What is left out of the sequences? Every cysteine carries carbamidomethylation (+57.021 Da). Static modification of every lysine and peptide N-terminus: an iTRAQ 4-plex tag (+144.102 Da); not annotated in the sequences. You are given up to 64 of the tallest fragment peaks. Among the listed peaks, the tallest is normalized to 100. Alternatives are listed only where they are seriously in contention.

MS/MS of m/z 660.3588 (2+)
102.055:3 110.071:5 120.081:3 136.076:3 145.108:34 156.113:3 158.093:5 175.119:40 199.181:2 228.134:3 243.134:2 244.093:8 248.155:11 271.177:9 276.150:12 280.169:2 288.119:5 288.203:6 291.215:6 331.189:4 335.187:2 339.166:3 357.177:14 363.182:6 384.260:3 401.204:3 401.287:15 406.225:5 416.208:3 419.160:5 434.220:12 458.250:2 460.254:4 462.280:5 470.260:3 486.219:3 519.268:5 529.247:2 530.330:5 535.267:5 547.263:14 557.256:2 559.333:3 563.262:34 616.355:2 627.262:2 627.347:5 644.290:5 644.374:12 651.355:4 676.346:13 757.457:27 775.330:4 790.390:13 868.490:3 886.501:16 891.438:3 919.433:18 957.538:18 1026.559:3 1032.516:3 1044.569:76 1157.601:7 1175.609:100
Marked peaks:
y9: 1044.569
y1: 175.119
b4: 563.262
intact tag: 145.108
y6: 757.457
y8: 957.538
b7: 919.433
y7: 886.501
y3: 401.287
internal EIN: 357.177
b6: 790.390
b5: 676.346
y5: 644.374
b3: 434.220
b1: 276.150
a1: 248.155
y2-NH3: 271.177
internal NE: 244.093
b2: 363.182
y2: 288.203
internal SAE: 288.119
y5-NH3: 627.347
a3: 406.225
y4: 530.330
y1-NH3: 158.093
a4: 535.267
p-H2O++: 651.355
y9-H2O: 1026.559
internal IN: 228.134
internal INEI: 470.260
b3-H2O: 416.208
internal EINE: 486.219
internal EIN-H2O: 339.166
y3-NH3: 384.260
b8: 1032.516
internal SAEI: 401.204
a7: 891.438
y7-H2O: 868.490
immonium E: 102.055
a2: 335.187
internal EI: 243.134
Peptide call: MSAEINEIIR
Probability: 99%
Alternative assignments: none in contention
PTMs: only the fixed ones | Formula: C53[13C]3H98N15[15N]O18S | Monoisotopic mass: 1318.7037 Da | Mass error: -0.5 ppm | Bonds covered: 9 of 9 | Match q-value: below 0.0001 | Protein match: Vinculin (Vcl, Q64727) | Taxon: Mus musculus | Precursor neutral mass: 1318.703 Da | Order not fixed by the main ion series: none

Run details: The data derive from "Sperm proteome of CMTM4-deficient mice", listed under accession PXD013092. The biological source of the sample is Mus musculus. Sample conditions: material: sperm; itraq mix: Cmtm4 knockout and wild type. Peptides were produced with trypsin as the protease. MS instrument: Q Exactive.